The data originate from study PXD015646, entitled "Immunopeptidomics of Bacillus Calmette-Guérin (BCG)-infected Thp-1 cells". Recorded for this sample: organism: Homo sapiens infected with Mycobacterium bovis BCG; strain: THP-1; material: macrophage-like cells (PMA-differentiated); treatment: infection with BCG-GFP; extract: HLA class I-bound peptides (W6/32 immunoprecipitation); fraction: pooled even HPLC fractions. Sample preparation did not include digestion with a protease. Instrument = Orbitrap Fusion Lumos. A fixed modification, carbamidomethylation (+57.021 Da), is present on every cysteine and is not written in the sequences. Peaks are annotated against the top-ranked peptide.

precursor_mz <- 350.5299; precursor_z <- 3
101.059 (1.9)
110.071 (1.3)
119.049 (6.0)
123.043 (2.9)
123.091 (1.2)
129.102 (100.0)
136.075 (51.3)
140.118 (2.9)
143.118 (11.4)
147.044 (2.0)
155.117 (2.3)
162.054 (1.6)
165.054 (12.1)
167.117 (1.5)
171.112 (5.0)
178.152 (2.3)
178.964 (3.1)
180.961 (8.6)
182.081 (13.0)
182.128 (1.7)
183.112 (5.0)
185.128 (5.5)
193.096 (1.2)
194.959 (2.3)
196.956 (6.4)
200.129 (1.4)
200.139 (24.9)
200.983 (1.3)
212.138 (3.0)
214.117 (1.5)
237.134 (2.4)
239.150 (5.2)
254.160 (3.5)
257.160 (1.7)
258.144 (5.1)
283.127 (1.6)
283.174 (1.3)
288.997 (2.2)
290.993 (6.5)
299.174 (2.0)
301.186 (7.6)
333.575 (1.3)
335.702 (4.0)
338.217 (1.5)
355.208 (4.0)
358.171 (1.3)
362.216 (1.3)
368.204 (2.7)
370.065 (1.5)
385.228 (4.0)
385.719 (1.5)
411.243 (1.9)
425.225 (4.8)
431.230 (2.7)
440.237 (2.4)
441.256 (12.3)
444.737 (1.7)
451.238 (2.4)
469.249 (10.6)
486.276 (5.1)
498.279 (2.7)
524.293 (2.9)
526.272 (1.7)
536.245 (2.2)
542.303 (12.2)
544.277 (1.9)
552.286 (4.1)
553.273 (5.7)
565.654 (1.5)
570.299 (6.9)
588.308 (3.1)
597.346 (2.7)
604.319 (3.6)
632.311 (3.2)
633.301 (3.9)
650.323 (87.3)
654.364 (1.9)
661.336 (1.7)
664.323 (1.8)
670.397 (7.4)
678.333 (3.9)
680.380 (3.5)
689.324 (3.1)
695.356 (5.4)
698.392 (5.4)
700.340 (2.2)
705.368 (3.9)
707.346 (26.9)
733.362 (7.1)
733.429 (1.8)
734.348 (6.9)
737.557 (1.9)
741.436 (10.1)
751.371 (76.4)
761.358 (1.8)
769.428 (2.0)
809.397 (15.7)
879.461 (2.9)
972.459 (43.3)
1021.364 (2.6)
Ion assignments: y1+ +Y = 182.081, y2+ +T = 283.127, y4+ +RN = 553.273, y5+ +P = 650.323, y6+ +T = 751.371, y7+ +K = 879.461, y7++ = 440.237, b2+ +VA = 171.112, y4-NH3+ = 536.245, y5-H2O+ = 632.311, y5-NH3+ = 633.301, y6-H2O+ = 733.362, y6-NH3+ = 734.348, y7-H2O++ = 431.230, a2+ = 143.118, AKT-H2O internal = 283.174, AKT internal = 301.186, TPR internal = 355.208, PRN internal = 368.204, TPRN internal = 469.249, Y immonium = 136.075
Best match: VAKTPRNTY (0.99)
Modifications: none
Mass error: +1.3 ppm
Explained intensity: 40%
Backbone bonds with an ion: 6 of 8
Source protein: Proliferation marker protein Ki-67 (MKI67, P46013)
Position in protein: 841-849
Order taken from the database: V1-A2, R6-N7